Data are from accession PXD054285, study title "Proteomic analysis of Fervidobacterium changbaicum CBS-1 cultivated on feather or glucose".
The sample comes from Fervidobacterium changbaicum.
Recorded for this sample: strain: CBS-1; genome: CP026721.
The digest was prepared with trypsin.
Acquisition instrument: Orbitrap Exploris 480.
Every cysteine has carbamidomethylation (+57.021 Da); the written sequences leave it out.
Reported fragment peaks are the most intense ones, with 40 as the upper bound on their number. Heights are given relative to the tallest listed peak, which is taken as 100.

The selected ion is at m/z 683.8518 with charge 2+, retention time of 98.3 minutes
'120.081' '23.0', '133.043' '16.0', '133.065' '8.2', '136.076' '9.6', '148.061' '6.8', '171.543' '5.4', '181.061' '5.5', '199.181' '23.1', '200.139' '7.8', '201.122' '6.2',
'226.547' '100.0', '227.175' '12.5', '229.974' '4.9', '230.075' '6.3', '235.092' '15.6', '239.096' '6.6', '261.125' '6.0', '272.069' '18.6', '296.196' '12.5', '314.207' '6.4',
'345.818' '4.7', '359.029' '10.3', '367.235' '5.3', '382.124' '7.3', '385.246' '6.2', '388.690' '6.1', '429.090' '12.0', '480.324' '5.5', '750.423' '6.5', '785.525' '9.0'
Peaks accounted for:
mz,ion
199.181,a(2)
133.043,Imm-C(cam)
235.092,y(2)
227.175,b(2)
296.196,b(3)-H2O
382.124,y(3)
148.061,y(1)
314.207,b(3)
385.246,internal LSLA
480.324,b(5)-H2O
Proposed peptides:
1. LLSLALTCLM(+15.99)SE - good, 90%
Precursor error: +0.5 ppm
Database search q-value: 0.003
Source protein: Phosphate butyryltransferase (CBS1_01035, A0ABX5QPS2)
Position in protein: 285-296
Neutral mass: 1365.689 Da
Order not shown by the fragments: L4-L9